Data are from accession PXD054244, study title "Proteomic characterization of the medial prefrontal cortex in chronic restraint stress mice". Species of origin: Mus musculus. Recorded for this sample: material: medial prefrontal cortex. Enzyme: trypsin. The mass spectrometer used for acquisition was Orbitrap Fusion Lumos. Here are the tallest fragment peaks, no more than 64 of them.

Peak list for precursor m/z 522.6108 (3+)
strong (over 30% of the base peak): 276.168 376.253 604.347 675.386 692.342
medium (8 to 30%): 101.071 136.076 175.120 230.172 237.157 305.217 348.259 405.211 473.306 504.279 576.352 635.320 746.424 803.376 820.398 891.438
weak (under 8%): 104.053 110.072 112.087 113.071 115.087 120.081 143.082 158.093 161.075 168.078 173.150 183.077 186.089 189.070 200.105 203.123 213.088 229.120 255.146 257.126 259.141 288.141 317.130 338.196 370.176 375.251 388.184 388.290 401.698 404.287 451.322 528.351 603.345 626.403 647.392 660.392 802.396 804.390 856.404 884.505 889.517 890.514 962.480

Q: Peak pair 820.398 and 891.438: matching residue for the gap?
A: The observed gap, 71.040, agrees with the residue mass of alanine (A), 71.037.

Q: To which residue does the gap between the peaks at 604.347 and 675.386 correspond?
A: Observed difference: 71.039. Matching residue: alanine (A). Residue mass: 71.037.

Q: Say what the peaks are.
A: {"b1": 376.253, "b3": 604.347, "y6": 692.342, "b4": 675.386, "y2": 276.168, "y7-NH3": 803.376, "y1": 175.120, "y7": 820.398, "Imm-Q": 101.071, "y4": 504.279, "a3": 576.352, "y3": 405.211, "y5": 635.320, "b5": 746.424, "intact tag": 305.217, "a1": 348.259, "y8": 891.438, "b2": 473.306, "a4": 647.392, "y2-NH3": 259.141, "y1-NH3": 158.093, "AA-CO internal": 115.087, "Imm-M": 104.053, "y7-H2O++": 401.698, "AQ internal": 200.105, "AA internal": 143.082, "GM-CO internal": 161.075, "y9": 962.480, "QG internal": 186.089, "y7-H2O": 802.396, "GM internal": 189.070, "y3-NH3": 388.184, "QGM internal": 317.130, "GMV internal": 288.141, "VE internal": 229.120, "AQG internal": 257.126, "Imm-R-NH3": 112.087}

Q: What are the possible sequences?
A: [TMTpro]-APMAAQGMVETR
Confidence: very strong

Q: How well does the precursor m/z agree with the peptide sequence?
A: Theoretical m/z = 522.6082, thus error = +5.1 ppm.